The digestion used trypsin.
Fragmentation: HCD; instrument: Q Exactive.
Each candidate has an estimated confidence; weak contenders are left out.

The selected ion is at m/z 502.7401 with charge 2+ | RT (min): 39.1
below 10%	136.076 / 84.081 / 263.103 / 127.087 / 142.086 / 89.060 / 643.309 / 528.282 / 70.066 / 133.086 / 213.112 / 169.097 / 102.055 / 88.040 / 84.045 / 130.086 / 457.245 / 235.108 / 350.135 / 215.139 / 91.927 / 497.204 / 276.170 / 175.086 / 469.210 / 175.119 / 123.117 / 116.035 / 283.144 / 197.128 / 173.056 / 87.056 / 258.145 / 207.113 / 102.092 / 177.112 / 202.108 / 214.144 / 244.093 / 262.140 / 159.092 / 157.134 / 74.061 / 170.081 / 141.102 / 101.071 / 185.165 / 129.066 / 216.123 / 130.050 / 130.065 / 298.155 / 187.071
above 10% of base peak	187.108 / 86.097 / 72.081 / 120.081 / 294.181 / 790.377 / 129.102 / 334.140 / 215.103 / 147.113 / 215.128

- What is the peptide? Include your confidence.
  DVFDAYFK (99%)

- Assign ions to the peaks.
  187.11  a2
72.08  immonium V
120.08  immonium F
294.18  y2
790.38  y6
129.10  y1-H2O
334.14  internal-FDA
215.10  b2
147.11  y1
136.08  immonium Y
84.08  immonium K-NH3
263.10  internal-FD
643.31  y5
528.28  y4
88.04  a1
130.09  y1-NH3
457.25  y3
235.11  internal-AY
350.14  internal-DAY
497.20  internal-FDAY
276.17  y2-H2O
207.11  internal-AY-CO
187.07  internal-DA

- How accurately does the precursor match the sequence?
  The calculated m/z is 502.7398, so the error is +0.5 ppm.

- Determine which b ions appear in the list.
  b2.